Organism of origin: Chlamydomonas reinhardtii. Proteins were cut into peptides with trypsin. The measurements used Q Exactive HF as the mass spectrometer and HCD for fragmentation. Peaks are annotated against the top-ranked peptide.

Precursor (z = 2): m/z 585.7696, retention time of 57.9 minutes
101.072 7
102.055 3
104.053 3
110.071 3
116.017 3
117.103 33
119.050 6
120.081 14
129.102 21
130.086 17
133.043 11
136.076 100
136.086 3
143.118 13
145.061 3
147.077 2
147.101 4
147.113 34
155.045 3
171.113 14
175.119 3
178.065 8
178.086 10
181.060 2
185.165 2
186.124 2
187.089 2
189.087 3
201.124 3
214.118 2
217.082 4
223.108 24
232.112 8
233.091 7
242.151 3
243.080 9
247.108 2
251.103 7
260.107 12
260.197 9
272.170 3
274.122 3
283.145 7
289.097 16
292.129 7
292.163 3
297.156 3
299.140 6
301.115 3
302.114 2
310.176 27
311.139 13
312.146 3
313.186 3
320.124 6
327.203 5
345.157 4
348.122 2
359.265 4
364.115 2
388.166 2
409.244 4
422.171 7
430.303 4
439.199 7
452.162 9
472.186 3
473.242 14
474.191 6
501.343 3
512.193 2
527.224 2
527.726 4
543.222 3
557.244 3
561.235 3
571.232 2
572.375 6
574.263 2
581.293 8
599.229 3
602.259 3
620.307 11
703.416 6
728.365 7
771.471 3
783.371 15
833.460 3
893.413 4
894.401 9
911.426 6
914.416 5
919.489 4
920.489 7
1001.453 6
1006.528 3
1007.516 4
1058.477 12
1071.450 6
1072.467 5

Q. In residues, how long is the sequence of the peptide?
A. It contains 8 residues.

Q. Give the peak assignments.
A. y1 (147.11), y2 (310.18), y3 (473.24), y4 (620.31), y5 (783.37), y6 (911.43), y7 (1071.45), b2 (260.11), b3 (388.17), y1-H2O (129.10), y1-NH3 (130.09), y2-H2O (292.16), y6-NH3 (894.40), y7-NH3^2 (527.73), a2 (232.11), int. QYF (439.20), int. C(cam)QY (452.16), int. C(cam)QYF (599.23), int. QYFY (602.26), imm Q (101.07), imm F (120.08), imm C(cam) (133.04), imm Y (136.08)

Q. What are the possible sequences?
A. VC(cam)QYFYYK 0.99
Looks chimeric with: YSSEMAAAVIK (2+), giving b2 (251.10), y2 (260.20), y3 (359.27), y4 (430.30), y6 (572.38), y7 (703.42), y9 (919.49), y10 (1006.53)